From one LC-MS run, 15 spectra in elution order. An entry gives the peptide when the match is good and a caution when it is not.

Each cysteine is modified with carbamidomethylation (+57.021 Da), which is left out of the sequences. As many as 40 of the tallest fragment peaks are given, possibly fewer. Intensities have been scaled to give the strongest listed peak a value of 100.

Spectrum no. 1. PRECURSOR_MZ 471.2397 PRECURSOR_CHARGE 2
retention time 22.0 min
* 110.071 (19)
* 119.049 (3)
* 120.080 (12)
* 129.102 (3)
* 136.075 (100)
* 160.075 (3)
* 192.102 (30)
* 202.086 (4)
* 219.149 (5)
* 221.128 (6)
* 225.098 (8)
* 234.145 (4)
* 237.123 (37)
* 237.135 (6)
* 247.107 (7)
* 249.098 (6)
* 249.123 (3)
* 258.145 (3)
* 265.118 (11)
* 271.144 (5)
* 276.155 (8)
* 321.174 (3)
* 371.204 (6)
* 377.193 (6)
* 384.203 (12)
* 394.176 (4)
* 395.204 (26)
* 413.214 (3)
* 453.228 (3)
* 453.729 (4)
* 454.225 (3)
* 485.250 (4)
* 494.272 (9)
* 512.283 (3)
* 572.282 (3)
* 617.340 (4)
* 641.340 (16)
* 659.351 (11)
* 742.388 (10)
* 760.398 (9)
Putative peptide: no reliable match

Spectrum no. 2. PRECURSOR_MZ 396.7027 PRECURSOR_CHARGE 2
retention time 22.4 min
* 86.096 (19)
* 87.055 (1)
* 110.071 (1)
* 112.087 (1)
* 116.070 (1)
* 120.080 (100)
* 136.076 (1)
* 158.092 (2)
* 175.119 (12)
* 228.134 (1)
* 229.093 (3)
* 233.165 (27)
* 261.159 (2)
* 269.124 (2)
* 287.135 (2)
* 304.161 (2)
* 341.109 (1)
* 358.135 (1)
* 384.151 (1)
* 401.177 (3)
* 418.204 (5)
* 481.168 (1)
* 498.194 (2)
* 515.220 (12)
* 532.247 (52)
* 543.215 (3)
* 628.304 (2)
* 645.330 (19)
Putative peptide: FLANDGR - very low, 35% / FLNADGR - very low, 10%
These differ by one swap of neighbours.
Assignments, taking the likeliest candidate: Imm-L/I 86.096; Imm-N 87.055; Imm-R-NH3 112.087; Imm-F 120.080; y1-NH3 158.092; y1 175.119; a2 233.165; b2 261.159; int. ANDG 358.135; y5-NH3 515.220; y5 532.247; y6-NH3 628.304; y6 645.330

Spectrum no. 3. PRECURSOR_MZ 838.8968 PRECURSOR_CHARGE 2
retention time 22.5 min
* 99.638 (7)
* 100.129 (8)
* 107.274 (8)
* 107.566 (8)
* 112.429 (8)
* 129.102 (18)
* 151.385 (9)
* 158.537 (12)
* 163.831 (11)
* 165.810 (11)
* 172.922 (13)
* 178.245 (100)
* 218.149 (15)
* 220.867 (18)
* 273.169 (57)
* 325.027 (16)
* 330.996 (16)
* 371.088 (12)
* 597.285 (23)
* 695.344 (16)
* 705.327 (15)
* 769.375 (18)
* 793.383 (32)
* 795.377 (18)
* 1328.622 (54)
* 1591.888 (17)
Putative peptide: no confident match

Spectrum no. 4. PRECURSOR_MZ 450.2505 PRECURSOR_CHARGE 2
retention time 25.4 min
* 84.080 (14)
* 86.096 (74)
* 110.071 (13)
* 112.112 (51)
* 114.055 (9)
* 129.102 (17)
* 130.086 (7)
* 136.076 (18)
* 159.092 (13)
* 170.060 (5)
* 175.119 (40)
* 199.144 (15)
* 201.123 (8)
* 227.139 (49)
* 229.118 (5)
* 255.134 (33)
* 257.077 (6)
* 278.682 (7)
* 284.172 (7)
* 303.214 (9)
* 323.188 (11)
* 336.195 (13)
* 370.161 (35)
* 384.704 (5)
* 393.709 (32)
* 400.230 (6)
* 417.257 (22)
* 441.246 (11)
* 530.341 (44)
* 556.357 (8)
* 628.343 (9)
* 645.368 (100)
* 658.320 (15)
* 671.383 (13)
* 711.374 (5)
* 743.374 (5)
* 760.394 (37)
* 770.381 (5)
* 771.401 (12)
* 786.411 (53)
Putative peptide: not identified

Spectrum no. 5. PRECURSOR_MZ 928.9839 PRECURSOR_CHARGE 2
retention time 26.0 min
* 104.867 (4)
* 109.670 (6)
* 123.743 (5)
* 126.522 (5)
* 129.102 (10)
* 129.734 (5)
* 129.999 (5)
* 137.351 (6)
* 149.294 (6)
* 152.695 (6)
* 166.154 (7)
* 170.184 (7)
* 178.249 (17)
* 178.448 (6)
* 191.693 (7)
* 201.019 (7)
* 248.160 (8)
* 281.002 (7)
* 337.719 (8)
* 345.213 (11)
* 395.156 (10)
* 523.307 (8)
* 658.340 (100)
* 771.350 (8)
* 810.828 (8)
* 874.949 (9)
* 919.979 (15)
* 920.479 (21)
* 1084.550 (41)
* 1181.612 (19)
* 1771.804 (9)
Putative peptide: no peptide assigned

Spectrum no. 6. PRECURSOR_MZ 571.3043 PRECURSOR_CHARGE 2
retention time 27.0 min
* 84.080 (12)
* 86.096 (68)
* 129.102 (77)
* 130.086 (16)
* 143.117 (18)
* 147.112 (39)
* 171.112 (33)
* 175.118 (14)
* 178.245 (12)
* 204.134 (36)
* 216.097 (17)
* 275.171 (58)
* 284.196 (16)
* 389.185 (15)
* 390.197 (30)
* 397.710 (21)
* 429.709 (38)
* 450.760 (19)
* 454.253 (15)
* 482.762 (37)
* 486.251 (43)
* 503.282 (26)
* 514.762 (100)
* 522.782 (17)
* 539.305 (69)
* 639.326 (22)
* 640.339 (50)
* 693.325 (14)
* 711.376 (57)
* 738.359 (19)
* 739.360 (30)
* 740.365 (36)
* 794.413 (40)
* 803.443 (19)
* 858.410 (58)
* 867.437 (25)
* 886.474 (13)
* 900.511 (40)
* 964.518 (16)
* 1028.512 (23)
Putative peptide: none found

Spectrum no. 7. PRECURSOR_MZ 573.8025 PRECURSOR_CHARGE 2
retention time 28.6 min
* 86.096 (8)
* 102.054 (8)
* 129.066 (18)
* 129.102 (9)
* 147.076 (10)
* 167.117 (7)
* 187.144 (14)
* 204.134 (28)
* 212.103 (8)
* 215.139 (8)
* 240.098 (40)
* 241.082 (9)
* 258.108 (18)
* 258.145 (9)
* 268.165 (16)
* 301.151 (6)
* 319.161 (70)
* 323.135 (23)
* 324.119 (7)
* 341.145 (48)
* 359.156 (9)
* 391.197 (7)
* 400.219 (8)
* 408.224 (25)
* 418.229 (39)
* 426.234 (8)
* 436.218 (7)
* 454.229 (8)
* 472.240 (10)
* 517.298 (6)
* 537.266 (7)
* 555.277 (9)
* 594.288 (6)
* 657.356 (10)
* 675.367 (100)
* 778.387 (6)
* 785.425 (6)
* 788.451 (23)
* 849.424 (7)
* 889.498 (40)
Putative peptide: no peptide assigned

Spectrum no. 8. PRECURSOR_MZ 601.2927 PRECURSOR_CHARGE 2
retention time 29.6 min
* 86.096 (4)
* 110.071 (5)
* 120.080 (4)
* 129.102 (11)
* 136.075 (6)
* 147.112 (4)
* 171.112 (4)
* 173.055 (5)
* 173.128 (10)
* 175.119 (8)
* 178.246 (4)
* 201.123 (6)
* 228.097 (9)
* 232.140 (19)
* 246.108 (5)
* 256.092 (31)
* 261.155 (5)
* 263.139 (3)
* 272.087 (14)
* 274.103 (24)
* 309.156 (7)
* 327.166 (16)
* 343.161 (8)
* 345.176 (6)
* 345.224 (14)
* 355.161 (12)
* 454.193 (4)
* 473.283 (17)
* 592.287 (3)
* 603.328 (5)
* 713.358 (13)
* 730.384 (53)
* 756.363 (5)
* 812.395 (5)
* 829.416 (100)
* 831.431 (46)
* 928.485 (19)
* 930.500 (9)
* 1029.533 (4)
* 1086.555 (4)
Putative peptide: DGTVDTYFGVK - moderate, 65%
Assignments: Imm-F 120.080; y1-H2O 129.102; Imm-Y 136.075; y1 147.112; b2 173.055; int. TV-CO 173.128; int. TV 201.123; a3 246.108; b3-H2O 256.092; b3 274.103; b4-H2O 355.161; precursor-H2O 2+ 592.287; y7-NH3 812.395; y7 829.416; y8 928.485; y9 1029.533; y10 1086.555

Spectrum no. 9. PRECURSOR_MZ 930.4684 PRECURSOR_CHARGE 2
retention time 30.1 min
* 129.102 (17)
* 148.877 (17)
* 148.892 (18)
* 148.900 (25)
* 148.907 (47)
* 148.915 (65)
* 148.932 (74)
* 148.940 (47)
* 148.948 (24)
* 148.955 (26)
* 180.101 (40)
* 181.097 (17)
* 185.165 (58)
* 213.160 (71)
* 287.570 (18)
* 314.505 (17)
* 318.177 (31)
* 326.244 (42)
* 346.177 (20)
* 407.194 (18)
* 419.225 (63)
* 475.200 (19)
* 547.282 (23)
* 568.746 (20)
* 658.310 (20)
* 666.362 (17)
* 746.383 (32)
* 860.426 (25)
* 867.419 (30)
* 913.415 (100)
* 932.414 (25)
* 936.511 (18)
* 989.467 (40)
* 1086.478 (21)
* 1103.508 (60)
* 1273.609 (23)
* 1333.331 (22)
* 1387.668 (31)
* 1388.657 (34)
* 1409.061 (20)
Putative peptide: no confident match

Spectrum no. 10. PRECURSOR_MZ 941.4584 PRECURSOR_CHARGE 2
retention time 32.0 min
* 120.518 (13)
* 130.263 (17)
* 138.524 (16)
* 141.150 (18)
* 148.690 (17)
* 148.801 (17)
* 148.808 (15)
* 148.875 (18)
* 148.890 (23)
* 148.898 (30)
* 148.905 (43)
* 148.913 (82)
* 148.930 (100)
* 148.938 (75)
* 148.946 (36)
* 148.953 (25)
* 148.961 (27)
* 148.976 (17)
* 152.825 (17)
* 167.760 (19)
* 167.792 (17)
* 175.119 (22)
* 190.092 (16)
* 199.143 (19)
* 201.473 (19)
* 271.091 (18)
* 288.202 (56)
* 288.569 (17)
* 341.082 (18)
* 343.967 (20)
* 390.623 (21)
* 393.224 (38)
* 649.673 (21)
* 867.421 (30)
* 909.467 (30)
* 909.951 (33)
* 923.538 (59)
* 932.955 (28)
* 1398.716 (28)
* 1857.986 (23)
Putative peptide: no reliable match

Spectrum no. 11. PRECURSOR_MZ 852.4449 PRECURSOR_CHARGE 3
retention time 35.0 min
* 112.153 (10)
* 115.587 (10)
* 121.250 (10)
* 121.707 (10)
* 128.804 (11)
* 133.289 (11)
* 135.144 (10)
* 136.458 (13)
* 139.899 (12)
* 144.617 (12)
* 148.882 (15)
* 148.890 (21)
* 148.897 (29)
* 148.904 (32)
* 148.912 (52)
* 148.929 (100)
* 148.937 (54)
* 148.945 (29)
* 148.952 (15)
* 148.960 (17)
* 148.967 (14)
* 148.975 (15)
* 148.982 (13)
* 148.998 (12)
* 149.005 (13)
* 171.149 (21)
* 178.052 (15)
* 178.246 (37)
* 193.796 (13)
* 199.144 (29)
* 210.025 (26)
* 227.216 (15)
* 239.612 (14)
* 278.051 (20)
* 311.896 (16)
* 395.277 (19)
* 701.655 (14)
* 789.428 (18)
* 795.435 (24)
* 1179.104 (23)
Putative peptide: VVLESDSKTM[Oxidation]EEVVVVAYGTQKK - low, 50%
Assignments: a2 171.149; b2 199.144; y7 795.435; y21 2+ 1179.104

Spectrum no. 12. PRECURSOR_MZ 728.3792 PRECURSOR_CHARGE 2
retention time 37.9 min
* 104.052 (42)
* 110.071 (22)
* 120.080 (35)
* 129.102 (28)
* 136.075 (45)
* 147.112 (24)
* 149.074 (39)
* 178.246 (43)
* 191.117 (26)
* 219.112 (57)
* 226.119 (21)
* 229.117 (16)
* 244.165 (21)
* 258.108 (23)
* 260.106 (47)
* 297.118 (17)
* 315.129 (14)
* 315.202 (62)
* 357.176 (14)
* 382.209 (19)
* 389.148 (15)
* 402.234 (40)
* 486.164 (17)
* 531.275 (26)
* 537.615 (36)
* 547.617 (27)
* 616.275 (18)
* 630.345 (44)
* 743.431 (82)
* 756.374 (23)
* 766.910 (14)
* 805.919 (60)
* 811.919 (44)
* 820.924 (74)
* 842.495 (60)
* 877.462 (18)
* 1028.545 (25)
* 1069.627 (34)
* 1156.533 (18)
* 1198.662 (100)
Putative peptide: no peptide assigned

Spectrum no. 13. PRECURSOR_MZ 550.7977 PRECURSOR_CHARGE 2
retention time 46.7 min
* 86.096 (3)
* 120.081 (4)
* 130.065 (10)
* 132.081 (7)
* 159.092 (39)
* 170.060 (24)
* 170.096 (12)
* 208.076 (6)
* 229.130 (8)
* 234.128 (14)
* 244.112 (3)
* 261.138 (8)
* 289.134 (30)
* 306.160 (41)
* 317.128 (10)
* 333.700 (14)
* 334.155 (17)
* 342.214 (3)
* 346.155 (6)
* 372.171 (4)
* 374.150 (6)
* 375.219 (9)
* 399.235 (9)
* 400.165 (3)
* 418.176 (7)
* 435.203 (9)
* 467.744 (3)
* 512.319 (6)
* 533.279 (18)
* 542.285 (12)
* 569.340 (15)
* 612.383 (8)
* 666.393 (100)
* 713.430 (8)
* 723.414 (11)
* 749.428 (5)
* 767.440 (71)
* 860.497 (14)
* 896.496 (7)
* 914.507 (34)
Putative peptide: no confident match

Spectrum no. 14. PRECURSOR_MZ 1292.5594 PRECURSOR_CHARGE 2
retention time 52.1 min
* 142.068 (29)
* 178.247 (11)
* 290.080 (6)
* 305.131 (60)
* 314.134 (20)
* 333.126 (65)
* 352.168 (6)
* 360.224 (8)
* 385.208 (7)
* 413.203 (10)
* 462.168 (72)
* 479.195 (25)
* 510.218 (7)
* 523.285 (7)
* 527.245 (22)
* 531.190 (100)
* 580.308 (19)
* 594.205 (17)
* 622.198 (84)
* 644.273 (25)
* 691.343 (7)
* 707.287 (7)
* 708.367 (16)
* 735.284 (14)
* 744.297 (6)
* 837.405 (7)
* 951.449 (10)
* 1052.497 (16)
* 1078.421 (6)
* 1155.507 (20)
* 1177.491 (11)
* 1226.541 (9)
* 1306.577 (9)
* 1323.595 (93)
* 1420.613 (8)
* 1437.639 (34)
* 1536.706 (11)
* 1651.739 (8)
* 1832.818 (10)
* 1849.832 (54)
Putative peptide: not identified

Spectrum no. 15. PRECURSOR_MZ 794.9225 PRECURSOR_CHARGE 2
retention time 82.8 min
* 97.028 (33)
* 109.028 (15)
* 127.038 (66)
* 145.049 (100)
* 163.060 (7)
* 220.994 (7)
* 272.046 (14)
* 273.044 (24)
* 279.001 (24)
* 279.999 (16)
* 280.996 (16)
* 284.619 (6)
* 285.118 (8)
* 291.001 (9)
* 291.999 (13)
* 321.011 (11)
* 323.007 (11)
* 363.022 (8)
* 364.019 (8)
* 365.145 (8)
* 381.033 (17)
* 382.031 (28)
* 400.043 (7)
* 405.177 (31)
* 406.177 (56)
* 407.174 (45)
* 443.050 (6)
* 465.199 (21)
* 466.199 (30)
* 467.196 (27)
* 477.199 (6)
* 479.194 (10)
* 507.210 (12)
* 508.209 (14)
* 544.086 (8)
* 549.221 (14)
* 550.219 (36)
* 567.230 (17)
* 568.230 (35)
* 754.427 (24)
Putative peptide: no reliable match

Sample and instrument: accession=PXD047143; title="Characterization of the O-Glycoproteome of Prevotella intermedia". The sample was taken from Prevotella intermedia ATCC 25611 = DSM 20706. Conditions of this sample: strain: ATCC 25611. Digested with trypsin. Mass spectrometer used: Orbitrap Fusion Lumos.